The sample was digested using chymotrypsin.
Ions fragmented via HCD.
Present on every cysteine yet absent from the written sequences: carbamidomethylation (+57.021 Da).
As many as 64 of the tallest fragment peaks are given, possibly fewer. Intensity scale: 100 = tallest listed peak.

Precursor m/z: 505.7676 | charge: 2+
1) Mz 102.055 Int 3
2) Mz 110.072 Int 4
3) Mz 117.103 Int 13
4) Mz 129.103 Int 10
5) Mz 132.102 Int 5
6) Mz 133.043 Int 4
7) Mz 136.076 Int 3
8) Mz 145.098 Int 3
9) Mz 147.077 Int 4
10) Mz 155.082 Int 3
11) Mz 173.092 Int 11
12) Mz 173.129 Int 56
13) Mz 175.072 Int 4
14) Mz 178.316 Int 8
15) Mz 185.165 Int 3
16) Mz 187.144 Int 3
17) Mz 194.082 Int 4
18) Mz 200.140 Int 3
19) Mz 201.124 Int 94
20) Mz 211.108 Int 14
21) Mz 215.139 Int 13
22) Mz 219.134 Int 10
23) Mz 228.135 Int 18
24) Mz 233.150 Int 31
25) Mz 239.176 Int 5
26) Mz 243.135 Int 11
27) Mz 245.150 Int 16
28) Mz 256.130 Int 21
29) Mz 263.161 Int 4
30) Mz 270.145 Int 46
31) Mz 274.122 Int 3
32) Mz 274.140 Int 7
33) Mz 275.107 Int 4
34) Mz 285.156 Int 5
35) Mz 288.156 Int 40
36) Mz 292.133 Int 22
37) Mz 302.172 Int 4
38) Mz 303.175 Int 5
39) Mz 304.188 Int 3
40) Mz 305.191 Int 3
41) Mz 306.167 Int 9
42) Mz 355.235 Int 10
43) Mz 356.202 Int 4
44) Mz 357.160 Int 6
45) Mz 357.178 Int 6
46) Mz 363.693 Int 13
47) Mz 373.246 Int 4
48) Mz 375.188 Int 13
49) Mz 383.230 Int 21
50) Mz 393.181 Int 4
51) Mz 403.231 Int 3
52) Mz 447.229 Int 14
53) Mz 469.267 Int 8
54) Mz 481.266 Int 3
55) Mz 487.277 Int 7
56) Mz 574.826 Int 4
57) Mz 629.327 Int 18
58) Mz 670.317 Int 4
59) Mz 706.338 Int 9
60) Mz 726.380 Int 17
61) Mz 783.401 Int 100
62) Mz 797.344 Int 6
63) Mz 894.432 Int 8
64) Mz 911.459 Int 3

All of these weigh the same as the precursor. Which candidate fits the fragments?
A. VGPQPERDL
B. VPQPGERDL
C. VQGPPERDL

C, VQGPPERDL.

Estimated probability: 99%
Peak assignments: 102.055 -> E immonium, 132.102 -> y1, 200.140 -> a2, 211.108 -> b2-NH3, 228.135 -> b2, 285.156 -> b3, 363.693 -> y6 2+, 403.231 -> y3, 447.229 -> y8-H2O 2+, 629.327 -> y5, 726.380 -> y6, 783.401 -> y7, 894.432 -> y8-NH3, 911.459 -> y8